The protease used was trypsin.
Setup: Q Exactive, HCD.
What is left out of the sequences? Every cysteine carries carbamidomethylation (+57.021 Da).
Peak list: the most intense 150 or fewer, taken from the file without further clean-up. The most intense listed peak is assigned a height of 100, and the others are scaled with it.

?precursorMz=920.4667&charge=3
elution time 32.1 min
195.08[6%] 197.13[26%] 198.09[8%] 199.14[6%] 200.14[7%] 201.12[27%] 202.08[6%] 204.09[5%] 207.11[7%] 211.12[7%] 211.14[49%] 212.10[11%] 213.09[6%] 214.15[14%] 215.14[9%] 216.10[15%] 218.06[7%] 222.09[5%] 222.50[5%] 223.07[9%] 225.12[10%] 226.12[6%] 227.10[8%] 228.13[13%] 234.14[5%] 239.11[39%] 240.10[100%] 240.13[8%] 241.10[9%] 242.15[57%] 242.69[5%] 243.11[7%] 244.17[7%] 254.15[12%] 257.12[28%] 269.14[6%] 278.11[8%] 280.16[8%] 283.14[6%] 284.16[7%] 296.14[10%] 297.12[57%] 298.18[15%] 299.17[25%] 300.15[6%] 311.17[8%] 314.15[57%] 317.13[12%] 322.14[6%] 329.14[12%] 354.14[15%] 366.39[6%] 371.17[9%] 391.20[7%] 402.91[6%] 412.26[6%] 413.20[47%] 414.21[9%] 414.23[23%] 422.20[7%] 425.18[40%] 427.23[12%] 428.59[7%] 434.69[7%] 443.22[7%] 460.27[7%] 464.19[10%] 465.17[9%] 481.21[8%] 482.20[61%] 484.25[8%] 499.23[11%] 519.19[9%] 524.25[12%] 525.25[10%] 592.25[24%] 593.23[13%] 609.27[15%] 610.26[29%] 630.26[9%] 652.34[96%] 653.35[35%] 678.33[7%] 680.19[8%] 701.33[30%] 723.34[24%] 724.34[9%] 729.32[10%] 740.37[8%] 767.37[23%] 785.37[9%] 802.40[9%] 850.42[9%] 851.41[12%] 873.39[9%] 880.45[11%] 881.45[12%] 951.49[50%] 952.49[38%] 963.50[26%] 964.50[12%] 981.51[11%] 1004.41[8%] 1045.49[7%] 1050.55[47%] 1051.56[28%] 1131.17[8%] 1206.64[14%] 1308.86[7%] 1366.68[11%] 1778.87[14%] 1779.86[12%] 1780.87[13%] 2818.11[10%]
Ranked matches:
1) QQGQGQIQLPLSDCGVVALDYRGEK [almost certain, 99%]
PTMs: only the fixed ones
Elemental formula: C117H191N35O40S
Precursor mass error: +2.7 ppm
Share of listed intensity explained: 69%
Bonds covered: 12 of 24
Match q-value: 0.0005
Measured neutral mass: 2758.378 Da
Order not shown by the fragments: Q4-G5, Q6-I7, Q8-L9, P10-D13, G15-V16, Y21-K25
Fragment ions: 199.14 VV internal, 201.12 LS internal, 211.14 LP internal, 214.15 QI-CO internal, 218.06 CG internal, 239.11 b2-H2O, 240.10 b2-NH3, 241.10 b2-NH3 iso1, 242.15 QI internal, 243.11 GQG internal, 257.12 b2, 280.16 PLS-H2O internal, 296.14 b3-H2O, 297.12 b3-NH3, 298.18 PLS internal, 299.17 GQI internal, 300.15 ALD internal, 314.15 b3, 317.13 CGV internal, 371.17 QGQG internal, 413.20 PLSD internal, 414.21 PLSD internal iso1, 425.18 b4-NH3, 427.23 QGQI internal, 481.21 b5-H2O, 482.20 b5-NH3, 499.23 b5, 609.27 b6-H2O, 610.26 b6-NH3, 630.26 PLSDCG internal, 652.34 y5, 653.35 y5 iso1, 723.34 b7-NH3, 724.34 b7-NH3 iso1, 740.37 b7, 767.37 y6, 850.42 b8-H2O, 880.45 y7, 881.45 y7 iso1, 951.49 y8, 952.49 y8 iso1, 963.50 b9-H2O, 964.50 b9-H2O iso1, 981.51 b9, 1050.55 y9, 1051.56 y9 iso1, 1206.64 y11, 1366.68 y12, 1778.87 y16, 1779.86 y16 iso1, 1780.87 y16 iso2